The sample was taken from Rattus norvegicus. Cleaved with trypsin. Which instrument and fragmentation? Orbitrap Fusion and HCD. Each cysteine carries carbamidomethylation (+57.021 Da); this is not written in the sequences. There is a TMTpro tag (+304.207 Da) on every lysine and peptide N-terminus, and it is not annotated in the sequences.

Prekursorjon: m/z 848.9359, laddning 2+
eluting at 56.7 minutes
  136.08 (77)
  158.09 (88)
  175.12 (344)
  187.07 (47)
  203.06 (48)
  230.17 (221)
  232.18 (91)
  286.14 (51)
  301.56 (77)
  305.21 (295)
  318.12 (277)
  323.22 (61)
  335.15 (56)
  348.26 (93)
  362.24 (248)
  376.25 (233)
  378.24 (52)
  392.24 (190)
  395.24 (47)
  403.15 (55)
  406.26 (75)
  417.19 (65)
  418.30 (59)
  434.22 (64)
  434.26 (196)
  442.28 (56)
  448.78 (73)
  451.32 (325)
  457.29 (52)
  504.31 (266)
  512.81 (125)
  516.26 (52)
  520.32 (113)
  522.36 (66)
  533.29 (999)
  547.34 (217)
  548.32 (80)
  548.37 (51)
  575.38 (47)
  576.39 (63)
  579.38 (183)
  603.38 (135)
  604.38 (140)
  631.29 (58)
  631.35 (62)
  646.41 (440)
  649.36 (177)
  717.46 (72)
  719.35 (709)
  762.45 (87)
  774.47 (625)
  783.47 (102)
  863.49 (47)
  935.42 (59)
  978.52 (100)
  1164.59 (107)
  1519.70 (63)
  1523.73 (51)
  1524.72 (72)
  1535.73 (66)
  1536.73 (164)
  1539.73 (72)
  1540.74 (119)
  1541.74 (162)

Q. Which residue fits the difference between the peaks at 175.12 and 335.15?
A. Gap: 160.03 | Match: cysteine (C) with carbamidomethylation | Residue mass: 160.03

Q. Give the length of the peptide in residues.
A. 12 residues.

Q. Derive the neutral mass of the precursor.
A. The calculation (m/z − 1.00728) × 2 returns 1695.857 Da.

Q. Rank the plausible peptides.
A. GWTLTDADVVCR, firm, 99%

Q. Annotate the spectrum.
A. 533.29 -> y4, 719.35 -> y6, 175.12 -> y1, 305.21 -> tag ion, 318.12 -> y2-NH3, 362.24 -> b1, 649.36 -> b3, 520.32 -> a2, 1164.59 -> b8, 978.52 -> b6, 158.09 -> y1-NH3, 762.45 -> b4, 548.32 -> b2, 417.19 -> y3-NH3, 434.22 -> y3, 631.35 -> b3-H2O, 935.42 -> y8, 631.29 -> y5-NH3, 335.15 -> y2, 403.15 -> int. TDAD, 516.26 -> y4-NH3, 286.14 -> int. ADV, 863.49 -> b5